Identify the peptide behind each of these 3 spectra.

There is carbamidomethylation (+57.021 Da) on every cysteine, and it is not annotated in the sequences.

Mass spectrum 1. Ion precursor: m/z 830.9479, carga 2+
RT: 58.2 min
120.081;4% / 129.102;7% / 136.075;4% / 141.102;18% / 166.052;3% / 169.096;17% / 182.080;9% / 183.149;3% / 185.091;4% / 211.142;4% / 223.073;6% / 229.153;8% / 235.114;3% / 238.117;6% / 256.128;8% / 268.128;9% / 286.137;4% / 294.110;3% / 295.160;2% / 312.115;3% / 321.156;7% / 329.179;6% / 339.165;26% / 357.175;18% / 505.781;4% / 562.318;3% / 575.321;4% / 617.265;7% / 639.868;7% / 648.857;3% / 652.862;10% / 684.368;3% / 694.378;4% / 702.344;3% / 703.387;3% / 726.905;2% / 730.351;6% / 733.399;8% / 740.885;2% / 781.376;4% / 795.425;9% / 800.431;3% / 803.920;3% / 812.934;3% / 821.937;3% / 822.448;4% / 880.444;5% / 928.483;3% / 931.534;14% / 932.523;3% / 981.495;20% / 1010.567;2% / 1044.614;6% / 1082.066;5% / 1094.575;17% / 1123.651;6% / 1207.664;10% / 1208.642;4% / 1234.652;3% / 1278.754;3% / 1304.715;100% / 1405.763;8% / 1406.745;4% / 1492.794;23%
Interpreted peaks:
mz,ion
182.080,y1 +Y
295.160,y2 +L
781.376,y7
880.444,y8 +V
981.495,y9 +T
1094.575,y10 +L
1207.664,y11 +L
1304.715,y12 +P
652.862,y12 2+
1405.763,y13 +T
703.387,y13 2+
1492.794,y14 +S
795.425,y15 2+ +P
169.096,b2 +AP
256.128,b3 +S
357.175,b4 +T
694.378,y13-H2O 2+
238.117,b3-H2O
339.165,b4-H2O
141.102,a2
329.179,a4
821.937,prec-H2O 2+
183.149,int(PL-CO)
185.091,int(PS)
211.142,int(PL)
268.128,int(PST-H2O)
286.137,int(PST)
136.075,imm Y
Candidate peptides:
1. APSTPLLTVRGSEGLY [99%]
Mass error: -1.2 ppm | Share of listed intensity explained: 69% | Precursor neutral mass: 1659.881 Da

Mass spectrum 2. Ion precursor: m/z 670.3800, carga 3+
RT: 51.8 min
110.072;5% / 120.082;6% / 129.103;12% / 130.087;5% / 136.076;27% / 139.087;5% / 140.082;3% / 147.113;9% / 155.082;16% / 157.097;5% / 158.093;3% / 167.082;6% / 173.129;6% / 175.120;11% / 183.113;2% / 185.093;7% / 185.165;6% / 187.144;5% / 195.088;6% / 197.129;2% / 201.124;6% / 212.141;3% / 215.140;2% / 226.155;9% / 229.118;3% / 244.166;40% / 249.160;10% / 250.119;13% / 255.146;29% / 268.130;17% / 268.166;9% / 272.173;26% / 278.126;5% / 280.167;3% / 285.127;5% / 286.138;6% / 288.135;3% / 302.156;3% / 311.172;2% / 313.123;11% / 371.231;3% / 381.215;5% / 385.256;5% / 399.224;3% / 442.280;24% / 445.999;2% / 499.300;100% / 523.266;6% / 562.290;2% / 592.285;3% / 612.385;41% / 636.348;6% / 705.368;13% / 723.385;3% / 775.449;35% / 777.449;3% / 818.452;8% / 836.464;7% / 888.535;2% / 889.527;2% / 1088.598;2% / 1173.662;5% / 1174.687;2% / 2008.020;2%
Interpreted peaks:
mz,ion
175.120,y1 +R
272.173,y2 +P
385.256,y3 +L
442.280,y4 +G
499.300,y5 +G
612.385,y6 +L
775.449,y7 +Y
888.535,y8 +L
1173.662,y11 +PST
195.088,b2 +GH
523.266,b5 +TVQ
636.348,b6 +L
723.385,b7 +S
836.464,b8 +L
158.093,y1-NH3
255.146,y2-NH3
278.126,b3-H2O
705.368,b7-H2O
818.452,b8-H2O
157.097,int(PS-CO)
167.082,int(PS-H2O)
173.129,int(TV-CO)
183.113,int(TV-H2O)
185.093,int(PS)
187.144,int(TL-CO)
197.129,int(TL-H2O)
201.124,int(TV)
215.140,int(TL)
268.130,int(PST-H2O)
268.166,int(GLP)
286.138,int(PST)
399.224,int(LPST)
562.290,int(PSTLY)
110.072,imm H
136.076,imm Y
Candidate peptides:
1. GHTVQLSLPSTLYLGGLPR [99%]
Mass error: +3.8 ppm | Share of listed intensity explained: 70% | Precursor neutral mass: 2008.118 Da

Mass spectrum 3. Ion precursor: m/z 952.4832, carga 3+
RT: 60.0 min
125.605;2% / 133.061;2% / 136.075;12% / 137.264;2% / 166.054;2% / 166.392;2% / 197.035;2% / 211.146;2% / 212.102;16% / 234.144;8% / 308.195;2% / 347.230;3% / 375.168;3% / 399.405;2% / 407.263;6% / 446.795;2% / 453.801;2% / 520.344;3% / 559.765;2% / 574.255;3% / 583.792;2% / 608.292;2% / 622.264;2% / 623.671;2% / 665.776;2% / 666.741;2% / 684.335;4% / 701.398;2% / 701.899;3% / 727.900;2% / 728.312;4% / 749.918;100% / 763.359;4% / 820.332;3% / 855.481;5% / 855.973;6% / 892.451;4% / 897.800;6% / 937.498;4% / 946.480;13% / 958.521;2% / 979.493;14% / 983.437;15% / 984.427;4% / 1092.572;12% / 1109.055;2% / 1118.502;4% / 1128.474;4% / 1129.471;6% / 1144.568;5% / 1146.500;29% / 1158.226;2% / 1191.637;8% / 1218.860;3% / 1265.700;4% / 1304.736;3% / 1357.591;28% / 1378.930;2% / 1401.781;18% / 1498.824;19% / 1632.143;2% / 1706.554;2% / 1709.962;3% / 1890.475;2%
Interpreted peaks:
mz,ion
234.144,y2 +SK
347.230,y3 +I
892.451,y8
979.493,y9 +S
1092.572,y10 +L
1191.637,y11 +V
1304.736,y12 +L
1401.781,y13 +P
701.398,y13 2+
1498.824,y14 +P
749.918,y14 2+
1709.962,y16 +PN
855.481,y16 2+
763.359,b8
983.437,b10 +GY
1146.500,b11 +Y
1357.591,b13 +PN
574.255,b6-NH3
1128.474,b11-H2O
1129.471,b11-NH3
1118.502,a11
946.480,prec-H2O 3+
212.102,int(PN)
308.195,int(PPL)
375.168,int(YPN)
407.263,int(PPLV)
520.344,int(PPLVL)
136.075,imm Y
701.899,y13 2+ 13C
Candidate peptides:
1. SSSNSKTAGYYPNPPLVLSSDETLISK [90%]
Mass error: +1.4 ppm | Share of listed intensity explained: 80% | Precursor neutral mass: 2854.428 Da

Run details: In terms of species, the sample is from Homo sapiens. MS/MS fragmentation: HCD.